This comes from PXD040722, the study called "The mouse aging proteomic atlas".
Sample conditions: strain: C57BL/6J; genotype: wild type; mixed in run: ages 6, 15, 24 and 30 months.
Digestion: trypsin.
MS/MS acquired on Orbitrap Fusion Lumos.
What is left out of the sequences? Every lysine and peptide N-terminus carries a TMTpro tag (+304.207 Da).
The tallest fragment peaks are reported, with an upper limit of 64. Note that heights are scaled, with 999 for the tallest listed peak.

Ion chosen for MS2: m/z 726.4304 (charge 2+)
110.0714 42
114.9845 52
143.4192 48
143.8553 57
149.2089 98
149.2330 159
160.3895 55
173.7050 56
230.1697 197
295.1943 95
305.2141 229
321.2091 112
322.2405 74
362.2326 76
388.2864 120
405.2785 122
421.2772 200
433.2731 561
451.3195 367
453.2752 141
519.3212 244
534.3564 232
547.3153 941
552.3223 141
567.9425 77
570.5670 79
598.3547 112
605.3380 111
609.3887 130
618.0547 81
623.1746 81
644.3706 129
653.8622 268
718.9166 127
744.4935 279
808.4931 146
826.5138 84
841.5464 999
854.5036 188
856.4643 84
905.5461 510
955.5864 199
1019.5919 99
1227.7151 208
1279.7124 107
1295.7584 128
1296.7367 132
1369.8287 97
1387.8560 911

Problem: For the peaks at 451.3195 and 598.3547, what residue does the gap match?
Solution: The residue mass of methionine (M) with oxidation is 147.0354, which matches the gap of 147.0352.

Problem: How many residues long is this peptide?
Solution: Residue count: 7.

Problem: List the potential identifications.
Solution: QNPPIM(ox)K
Confidence in the match: secure, 99%

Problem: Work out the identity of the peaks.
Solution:
451.3195,y1+
598.3547,y2+
808.4931,y4+
905.5461,y5+
453.2752,y5++
1019.5919,y6+
433.2731,b1+
547.3153,b2+
644.3706,b3+
854.5036,b5+
534.3564,y2-CH4SO+
744.4935,y4-CH4SO+
841.5464,y5-CH4SO+
421.2772,y5-CH4SO++
955.5864,y6-CH4SO+
405.2785,a1+
519.3212,a2+
826.5138,a5+
305.2141,tag ion